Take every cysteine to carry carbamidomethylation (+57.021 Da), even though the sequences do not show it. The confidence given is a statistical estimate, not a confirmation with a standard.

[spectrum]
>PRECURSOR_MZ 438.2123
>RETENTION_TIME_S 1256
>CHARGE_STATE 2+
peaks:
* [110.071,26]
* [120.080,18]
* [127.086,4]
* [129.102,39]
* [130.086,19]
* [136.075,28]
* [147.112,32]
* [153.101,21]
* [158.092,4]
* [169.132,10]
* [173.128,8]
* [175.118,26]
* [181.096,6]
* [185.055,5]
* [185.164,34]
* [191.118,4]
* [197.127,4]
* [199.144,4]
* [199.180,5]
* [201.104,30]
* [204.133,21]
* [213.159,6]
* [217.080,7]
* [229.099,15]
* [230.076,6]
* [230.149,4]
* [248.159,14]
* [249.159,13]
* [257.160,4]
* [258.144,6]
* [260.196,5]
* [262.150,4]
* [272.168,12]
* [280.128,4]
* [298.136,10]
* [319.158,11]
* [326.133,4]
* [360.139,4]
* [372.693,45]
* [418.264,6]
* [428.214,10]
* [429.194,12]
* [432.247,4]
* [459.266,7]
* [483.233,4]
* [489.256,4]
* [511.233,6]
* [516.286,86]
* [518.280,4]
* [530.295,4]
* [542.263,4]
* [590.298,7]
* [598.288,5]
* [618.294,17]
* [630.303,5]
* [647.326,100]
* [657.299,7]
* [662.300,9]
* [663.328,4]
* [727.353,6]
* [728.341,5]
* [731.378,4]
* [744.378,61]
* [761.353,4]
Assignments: 175.118 y1 +R; 459.266 y4 +GQV; 516.286 y5 +G; 647.326 y6 +M; 744.378 y7 +P; 372.693 y7^2+; 229.099 b2 +MP; 360.139 b3 +M; 158.092 y1-17; 257.160 y2-17; 630.303 y6-17; 727.353 y7-17; 201.104 a2
Assignment: MPMGGQVR (prob. 98%)
Modified residues: none
Intensity explained: 43%
Bond coverage: 5 of 7
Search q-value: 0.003
Observed mass: 874.410 Da

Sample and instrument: The digestion used trypsin. Note that the data were acquired on Orbitrap Exploris 480 with HCD fragmentation.